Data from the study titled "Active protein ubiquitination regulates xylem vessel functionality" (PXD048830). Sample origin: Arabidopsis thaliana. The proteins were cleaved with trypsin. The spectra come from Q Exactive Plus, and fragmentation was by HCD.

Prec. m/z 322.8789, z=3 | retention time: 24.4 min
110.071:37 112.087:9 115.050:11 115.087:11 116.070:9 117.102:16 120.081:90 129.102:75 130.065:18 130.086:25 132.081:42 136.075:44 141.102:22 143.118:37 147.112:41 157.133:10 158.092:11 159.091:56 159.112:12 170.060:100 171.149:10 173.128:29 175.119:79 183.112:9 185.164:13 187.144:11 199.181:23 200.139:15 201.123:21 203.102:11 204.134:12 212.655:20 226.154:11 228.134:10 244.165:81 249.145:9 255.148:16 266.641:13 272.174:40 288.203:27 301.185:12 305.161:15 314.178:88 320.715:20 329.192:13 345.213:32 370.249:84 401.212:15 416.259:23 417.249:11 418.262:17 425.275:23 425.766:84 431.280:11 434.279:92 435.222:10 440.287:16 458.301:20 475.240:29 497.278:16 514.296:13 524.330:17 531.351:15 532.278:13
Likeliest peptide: VQVVLRPR 0.98
Modifications: none
Precursor mass error: +1.5 ppm
Bonds covered: 5 of 7
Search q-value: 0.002
Measured neutral mass: 965.615 Da
Residues the ladder does not order: V4-R6
Fragment matches:
175.119,y(1)
272.174,y(2)
320.715,y(5)²⁺
370.249,y(6)²⁺
434.279,y(7)²⁺
228.134,b(2)
158.092,y(1)-NH3
255.148,y(2)-NH3
524.330,y(4)-NH3
425.766,y(7)-NH3²⁺
200.139,a(2)
440.287,int. QVVL
112.087,Imm-R-NH3